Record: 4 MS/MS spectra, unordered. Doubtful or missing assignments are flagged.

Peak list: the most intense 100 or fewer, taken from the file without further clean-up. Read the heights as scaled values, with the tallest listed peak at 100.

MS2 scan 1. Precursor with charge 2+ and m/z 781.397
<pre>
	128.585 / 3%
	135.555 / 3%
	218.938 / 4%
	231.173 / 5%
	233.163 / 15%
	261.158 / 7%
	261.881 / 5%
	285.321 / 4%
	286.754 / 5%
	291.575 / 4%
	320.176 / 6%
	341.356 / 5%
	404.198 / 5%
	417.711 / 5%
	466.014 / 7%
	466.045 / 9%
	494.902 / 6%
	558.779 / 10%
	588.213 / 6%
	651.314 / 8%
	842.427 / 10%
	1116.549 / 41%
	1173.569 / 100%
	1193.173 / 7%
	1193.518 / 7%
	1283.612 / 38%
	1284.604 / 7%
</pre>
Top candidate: FLQGPDTDKNEVAK
Reliability: low
Fragment matches: a2 at 233.163; b2 at 261.158; b10²⁺ at 558.779; y12²⁺ at 651.314; b10 at 1116.549; y11 at 1173.569; y12-H2O at 1283.612; y12-H2O iso1 at 1284.604

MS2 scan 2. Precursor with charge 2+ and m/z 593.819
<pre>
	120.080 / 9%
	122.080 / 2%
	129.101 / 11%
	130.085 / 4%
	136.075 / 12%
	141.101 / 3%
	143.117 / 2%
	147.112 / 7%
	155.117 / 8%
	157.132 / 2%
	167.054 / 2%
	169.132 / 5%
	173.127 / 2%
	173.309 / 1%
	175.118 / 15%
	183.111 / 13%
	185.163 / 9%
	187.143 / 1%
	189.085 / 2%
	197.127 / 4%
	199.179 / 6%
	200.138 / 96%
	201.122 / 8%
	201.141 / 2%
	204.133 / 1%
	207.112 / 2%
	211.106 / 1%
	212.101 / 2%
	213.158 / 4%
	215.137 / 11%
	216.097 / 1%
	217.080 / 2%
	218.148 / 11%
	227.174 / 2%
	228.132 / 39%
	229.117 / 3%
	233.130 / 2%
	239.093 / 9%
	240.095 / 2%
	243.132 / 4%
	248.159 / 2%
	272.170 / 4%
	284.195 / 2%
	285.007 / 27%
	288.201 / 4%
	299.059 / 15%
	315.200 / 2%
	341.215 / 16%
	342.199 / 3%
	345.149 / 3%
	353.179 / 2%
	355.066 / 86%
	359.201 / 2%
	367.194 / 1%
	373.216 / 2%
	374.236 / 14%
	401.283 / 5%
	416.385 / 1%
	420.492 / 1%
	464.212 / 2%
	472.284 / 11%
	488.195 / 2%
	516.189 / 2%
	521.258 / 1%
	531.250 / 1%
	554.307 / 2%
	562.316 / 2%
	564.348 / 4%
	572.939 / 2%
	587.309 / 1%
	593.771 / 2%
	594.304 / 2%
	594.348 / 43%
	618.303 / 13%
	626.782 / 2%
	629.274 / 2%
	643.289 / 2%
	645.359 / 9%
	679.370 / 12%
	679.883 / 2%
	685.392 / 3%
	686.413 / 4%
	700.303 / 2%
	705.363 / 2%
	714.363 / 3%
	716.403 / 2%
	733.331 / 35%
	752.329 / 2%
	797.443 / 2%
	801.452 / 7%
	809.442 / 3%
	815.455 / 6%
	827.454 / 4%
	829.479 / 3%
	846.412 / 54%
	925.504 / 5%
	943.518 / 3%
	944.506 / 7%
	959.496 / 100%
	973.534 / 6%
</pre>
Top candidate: NILLDEDGVAK
Reliability: high
Fragment matches: y1-H2O at 129.101; y1-NH3 at 130.085; y1 at 147.112; int IL-CO at 199.179; a2 at 200.138; y2-NH3 at 201.122; a2 iso1 at 201.141; b2-NH3 at 211.106; y2 at 218.148; int IL at 227.174; b2 at 228.132; int LD at 229.117; b3 at 341.215; int LLD at 342.199; y4 at 374.236; y6 at 618.303; y7 at 733.331; y8 at 846.412; y9 at 959.496

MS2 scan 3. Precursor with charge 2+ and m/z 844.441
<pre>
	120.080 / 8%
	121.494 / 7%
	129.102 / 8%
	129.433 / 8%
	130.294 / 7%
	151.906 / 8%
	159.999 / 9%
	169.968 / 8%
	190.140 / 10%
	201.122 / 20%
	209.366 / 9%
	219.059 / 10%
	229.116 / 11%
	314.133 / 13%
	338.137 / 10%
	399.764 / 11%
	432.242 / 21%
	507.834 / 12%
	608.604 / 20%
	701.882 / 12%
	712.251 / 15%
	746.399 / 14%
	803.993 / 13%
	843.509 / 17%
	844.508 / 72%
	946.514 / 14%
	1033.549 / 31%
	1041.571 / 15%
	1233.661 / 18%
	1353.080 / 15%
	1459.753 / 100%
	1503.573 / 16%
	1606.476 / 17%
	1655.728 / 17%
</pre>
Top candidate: VEPESLSSIVTNPTSK
Reliability: fairly high
Fragment matches: y1-H2O at 129.102; a2 at 201.122; b2 at 229.116; int PES at 314.133; y4 at 432.242; y7 at 746.399; y9 at 946.514; y10 at 1033.549; y12 at 1233.661; y14 at 1459.753

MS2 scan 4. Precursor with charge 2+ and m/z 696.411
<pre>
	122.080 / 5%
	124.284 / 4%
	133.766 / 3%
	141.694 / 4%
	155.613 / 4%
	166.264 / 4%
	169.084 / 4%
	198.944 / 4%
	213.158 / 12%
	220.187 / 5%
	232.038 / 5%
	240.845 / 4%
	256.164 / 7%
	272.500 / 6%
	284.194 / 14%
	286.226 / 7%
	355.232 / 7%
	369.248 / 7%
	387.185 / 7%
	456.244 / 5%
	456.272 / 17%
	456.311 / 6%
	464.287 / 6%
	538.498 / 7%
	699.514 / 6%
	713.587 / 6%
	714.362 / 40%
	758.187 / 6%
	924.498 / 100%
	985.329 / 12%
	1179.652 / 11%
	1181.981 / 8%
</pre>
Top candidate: VLAALPLPWQQR
Reliability: fairly high
Fragment matches: b2 at 213.158; int LAA at 256.164; b3 at 284.194; b4 at 355.232; int LAAL at 369.248; y5 at 714.362; y7 at 924.498; y10 at 1179.652

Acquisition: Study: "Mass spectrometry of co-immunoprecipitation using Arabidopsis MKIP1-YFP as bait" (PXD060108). Origin (species): Arabidopsis thaliana. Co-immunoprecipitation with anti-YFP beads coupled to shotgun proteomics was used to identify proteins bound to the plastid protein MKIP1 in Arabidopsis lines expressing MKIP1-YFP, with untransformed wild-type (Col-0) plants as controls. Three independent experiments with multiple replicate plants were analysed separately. The digesting enzyme was trypsin. Instrument of acquisition: Q Exactive. These are deconvoluted peaks, so an ion of higher charge, the precursor included, can appear at its 1+ m/z.